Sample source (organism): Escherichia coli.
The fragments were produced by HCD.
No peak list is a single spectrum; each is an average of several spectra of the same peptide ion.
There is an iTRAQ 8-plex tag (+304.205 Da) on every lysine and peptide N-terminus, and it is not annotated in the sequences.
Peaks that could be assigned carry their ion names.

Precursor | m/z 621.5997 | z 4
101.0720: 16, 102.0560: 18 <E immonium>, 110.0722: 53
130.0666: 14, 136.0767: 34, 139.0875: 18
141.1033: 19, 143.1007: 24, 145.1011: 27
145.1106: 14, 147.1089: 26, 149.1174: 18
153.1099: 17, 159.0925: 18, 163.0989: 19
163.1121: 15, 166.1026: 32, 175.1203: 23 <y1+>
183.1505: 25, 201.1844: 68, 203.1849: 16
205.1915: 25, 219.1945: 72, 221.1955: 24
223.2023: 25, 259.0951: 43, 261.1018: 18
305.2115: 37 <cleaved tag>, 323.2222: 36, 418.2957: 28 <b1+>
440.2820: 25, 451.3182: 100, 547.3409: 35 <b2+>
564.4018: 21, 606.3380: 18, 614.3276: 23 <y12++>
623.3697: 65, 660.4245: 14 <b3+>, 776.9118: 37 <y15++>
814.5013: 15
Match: LEIATVPLDSGARPTLGEPSR
Probability correct: 90%
Other contenders: none close
Molecular formula: C101[13C]7H183N30[15N]O35 | Backbone bonds with an ion: 6 of 20 | Residues whose order the peaks leave open: A4-V6, P7-D9, S10-S20